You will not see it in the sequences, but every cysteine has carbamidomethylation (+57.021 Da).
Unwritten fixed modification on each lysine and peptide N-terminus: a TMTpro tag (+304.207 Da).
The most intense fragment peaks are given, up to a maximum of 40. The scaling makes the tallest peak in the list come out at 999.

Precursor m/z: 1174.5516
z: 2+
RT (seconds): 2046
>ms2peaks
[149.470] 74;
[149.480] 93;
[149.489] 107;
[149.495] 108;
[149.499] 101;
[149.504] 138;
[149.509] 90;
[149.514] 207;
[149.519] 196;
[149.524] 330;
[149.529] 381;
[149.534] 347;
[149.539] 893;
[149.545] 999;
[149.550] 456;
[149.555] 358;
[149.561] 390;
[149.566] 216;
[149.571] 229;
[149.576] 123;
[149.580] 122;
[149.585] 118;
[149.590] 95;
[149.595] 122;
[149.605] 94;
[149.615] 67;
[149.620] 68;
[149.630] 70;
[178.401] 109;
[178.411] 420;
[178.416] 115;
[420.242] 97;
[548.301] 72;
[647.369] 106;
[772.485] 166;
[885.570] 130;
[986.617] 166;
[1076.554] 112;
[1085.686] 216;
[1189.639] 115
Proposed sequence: DQVTAQEIFQDNHEDGPT
Probability: 40%
Precursor neutral mass: 2347.089 Da
Fragment ions: [(420.24, "b1"), (548.30, "b2"), (647.37, "b3"), (1076.55, "b7"), (1189.64, "b8")]

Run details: Sampled organism(s): Homo sapiens. Recorded for this sample: strain: HCT116; material: cell lysate; extract: soluble fraction after 48-58 °C heat gradient; multiplexed treatments: water control, O-acetyl-ADP-ribose, ADP-ribose, nicotinamide, NAD, AMP (1 mM each). Cleavage enzyme: trypsin. Instrument: Orbitrap Fusion Lumos (fragmentation by HCD).